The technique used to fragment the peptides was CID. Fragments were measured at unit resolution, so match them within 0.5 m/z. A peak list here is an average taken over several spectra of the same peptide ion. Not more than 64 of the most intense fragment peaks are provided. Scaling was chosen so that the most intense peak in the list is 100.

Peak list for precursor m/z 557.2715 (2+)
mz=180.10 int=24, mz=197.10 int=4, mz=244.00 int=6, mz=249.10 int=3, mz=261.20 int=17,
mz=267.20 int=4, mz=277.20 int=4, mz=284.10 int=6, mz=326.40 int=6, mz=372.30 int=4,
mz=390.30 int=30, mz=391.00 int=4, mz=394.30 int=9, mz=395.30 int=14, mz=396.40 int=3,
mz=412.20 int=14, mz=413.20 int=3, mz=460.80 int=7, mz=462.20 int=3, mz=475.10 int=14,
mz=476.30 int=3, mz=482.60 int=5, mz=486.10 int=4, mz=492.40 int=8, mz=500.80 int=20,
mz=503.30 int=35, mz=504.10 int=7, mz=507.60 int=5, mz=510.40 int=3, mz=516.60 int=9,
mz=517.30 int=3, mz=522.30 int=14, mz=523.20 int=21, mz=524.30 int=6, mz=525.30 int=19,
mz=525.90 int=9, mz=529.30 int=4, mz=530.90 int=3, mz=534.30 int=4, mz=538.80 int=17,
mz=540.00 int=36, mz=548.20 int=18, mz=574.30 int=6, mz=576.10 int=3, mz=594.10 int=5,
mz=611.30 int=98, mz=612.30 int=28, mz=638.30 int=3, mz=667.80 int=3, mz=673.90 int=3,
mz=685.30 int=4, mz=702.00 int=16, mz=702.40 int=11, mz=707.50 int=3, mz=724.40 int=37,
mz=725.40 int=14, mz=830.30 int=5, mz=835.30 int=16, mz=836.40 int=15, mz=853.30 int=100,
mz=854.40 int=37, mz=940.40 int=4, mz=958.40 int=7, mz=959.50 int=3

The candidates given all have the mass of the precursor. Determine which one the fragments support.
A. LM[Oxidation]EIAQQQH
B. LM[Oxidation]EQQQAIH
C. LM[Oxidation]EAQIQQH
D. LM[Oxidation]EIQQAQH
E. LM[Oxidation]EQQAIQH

Candidate A: LM[Oxidation]EIAQQQH. How many b and y ions does each candidate match? 14 for A, 6 for B, 12 for C, 10 for D and 8 for E.

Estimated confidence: 99%
Annotation: 261.20 -> b(2), 267.20 -> y(2)-NH3, 284.10 -> y(2), 372.30 -> b(3)-H2O, 390.30 -> b(3), 394.30 -> y(3)-H2O, 412.20 -> y(3), 413.20 -> y(3) isotope, 500.80 -> y(8)++, 503.30 -> b(4), 504.10 -> b(4) isotope, 522.30 -> y(4)-H2O, 523.20 -> y(4)-NH3, 524.30 -> y(4)-NH3 isotope, 548.20 -> parent-H2O++, 574.30 -> b(5), 611.30 -> y(5), 612.30 -> y(5) isotope, 685.30 -> b(6)-NH3, 702.40 -> b(6), 724.40 -> y(6), 725.40 -> y(6) isotope, 830.30 -> b(7), 853.30 -> y(7), 854.40 -> y(7) isotope, 940.40 -> b(8)-H2O, 958.40 -> b(8), 959.50 -> b(8) isotope